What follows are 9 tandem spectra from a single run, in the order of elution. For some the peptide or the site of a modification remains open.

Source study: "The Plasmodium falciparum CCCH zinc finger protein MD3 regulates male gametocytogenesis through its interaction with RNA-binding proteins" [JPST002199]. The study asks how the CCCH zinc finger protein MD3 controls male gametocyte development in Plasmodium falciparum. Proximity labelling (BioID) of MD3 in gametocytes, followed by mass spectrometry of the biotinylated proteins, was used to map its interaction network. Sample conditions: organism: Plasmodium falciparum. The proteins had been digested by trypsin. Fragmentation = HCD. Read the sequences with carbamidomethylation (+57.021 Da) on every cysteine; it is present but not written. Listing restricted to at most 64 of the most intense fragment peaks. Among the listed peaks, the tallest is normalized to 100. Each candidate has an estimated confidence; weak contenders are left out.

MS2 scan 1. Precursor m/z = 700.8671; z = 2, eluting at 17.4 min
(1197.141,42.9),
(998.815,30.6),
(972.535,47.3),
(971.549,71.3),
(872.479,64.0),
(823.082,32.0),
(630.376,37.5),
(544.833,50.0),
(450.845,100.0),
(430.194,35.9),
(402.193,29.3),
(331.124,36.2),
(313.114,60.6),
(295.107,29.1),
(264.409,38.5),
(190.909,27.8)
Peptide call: ESNVVNQHFKAK, probability 90%
Bond coverage: 4 of 11
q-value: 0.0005
Observed mass: 1399.720 Da
Peak assignments:
mz,ion
630.38,y_5
872.48,y_7
971.55,y_8
331.12,b_3
430.19,b_4
313.11,b_3-H2O

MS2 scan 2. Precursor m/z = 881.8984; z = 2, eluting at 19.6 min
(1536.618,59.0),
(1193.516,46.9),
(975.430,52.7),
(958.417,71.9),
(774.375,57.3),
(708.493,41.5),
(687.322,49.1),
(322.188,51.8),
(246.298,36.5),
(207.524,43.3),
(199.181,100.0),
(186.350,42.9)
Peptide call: IINDNSMNSSNNHFR, probability 90%
Bond coverage: 6 of 14
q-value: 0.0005
Observed mass: 1761.782 Da
Peak assignments:
mz,ion
322.19,y_2
687.32,y_5
774.38,y_6
975.43,y_8
1193.52,y_10
1536.62,y_13
958.42,y_8-NH3
199.18,a_2

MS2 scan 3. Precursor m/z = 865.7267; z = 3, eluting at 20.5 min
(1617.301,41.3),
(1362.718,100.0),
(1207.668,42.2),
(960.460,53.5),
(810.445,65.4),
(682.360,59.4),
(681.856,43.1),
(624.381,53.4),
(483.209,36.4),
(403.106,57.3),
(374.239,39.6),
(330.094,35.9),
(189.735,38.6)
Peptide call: GDDDSAVNNNGSSPVNNQGEHIQVK, probability 60%
Observed mass: 2594.158 Da
Peak assignments:
mz,ion
374.24,y_3
624.38,y_5
810.45,y_7
1362.72,y_12
681.86,y_12^2+
403.11,b_4
682.36,y_12^2+ 13C

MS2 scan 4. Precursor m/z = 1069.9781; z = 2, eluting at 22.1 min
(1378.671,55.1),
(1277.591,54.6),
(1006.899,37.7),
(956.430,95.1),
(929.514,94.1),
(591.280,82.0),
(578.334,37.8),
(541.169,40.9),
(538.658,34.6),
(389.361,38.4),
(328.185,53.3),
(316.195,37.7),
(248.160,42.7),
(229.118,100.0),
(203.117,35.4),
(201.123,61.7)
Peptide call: EVVEGCSTGMCPLKNNDTK, probability 90%
Bond coverage: 7 of 18
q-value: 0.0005
Observed mass: 2137.942 Da
Peak assignments:
mz,ion
248.16,y_2
591.28,y_5
929.51,y_8
1277.59,y_11
1378.67,y_12
229.12,b_2
328.19,b_3
201.12,a_2

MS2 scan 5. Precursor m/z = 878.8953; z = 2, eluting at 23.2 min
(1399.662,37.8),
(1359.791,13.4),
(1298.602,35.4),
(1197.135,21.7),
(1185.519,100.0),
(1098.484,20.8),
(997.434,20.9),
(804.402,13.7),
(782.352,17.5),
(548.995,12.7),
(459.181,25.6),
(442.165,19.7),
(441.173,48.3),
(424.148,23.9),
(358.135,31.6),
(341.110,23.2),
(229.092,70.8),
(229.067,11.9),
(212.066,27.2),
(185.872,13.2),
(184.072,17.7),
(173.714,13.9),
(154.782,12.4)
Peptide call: NNETISTNTSGCSMIK, probability 90%
Bond coverage: 7 of 15
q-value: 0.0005
Observed mass: 1755.776 Da
Peak assignments:
mz,ion
782.35,y_7
997.43,y_9
1098.48,y_10
1185.52,y_11
1298.60,y_12
1399.66,y_13
229.09,b_2
358.14,b_3
459.18,b_4
212.07,b_2-NH3
341.11,b_3-NH3
441.17,b_4-H2O

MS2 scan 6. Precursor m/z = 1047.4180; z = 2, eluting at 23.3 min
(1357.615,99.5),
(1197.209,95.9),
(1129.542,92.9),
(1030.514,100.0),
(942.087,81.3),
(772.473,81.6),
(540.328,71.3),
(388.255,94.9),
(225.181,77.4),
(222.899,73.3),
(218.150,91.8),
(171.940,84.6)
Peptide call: YDNDNDNNNYDGYEGIAK, probability 60%
Observed mass: 2092.821 Da
Peak assignments:
mz,ion
218.15,y_2
388.26,y_4
1357.62,y_12

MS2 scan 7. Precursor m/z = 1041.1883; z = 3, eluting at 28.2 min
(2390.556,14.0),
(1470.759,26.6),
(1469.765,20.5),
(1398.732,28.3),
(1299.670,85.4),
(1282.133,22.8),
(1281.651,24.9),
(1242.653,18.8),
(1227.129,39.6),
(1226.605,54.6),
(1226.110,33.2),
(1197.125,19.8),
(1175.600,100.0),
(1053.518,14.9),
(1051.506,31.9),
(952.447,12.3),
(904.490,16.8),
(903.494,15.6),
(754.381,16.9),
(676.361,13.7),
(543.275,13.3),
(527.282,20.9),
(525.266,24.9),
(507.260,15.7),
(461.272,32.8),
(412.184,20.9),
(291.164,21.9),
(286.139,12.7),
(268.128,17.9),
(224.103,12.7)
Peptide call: GSPSTLQTPGSSSGASLHAVGPNQGGLSQGLSGK, probability 90%
Bond coverage: 11 of 33
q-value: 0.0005
Observed mass: 3120.543 Da
Peak assignments:
mz,ion
291.16,y_3
461.27,y_5
676.36,y_7
903.49,y_10
1242.65,y_13
1299.67,y_14
1398.73,y_15
1469.77,y_16
1175.60,y_26^2+
1226.11,y_27^2+
543.28,b_6
1281.65,y_14-H2O
224.10,b_3-H2O
412.18,b_5-H2O
525.27,b_6-H2O
754.38,b_8-H2O
268.13,int(PST-H2O)
286.14,int(PST)
527.28,int(PSTLQ)
904.49,y_10 13C
1226.61,y_27^2+ 13C
1470.76,y_16 13C

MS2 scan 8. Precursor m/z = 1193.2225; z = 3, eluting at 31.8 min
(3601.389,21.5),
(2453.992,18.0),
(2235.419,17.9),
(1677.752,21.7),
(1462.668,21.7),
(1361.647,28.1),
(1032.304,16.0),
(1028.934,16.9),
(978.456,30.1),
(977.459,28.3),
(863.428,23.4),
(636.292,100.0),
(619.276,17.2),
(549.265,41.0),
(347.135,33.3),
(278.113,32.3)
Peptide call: YNSISNLNNAYNAAYNINTTGNNVNNISSNNSK, probability 90%
Bond coverage: 8 of 32
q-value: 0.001
Observed mass: 3576.646 Da
Peak assignments:
mz,ion
549.27,y_5
636.29,y_6
863.43,y_8
977.46,y_9
1361.65,y_13
1462.67,y_14
1677.75,y_16
278.11,b_2
619.28,y_6-NH3
347.14,b_3-H2O
978.46,y_9 13C

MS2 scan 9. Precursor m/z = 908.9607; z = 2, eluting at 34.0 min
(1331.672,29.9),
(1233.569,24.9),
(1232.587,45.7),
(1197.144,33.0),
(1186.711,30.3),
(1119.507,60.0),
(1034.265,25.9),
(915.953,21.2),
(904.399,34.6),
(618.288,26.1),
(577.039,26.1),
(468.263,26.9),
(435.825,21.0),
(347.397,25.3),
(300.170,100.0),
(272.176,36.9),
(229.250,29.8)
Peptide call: LWVSVITNGTQNNNEK, probability 90%
Bond coverage: 6 of 15
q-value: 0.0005
Observed mass: 1815.907 Da
Peak assignments:
mz,ion
618.29,y_5
904.40,y_8
1119.51,y_10
1232.59,y_11
1331.67,y_12
300.17,b_2
468.26,b_4-H2O
272.18,a_2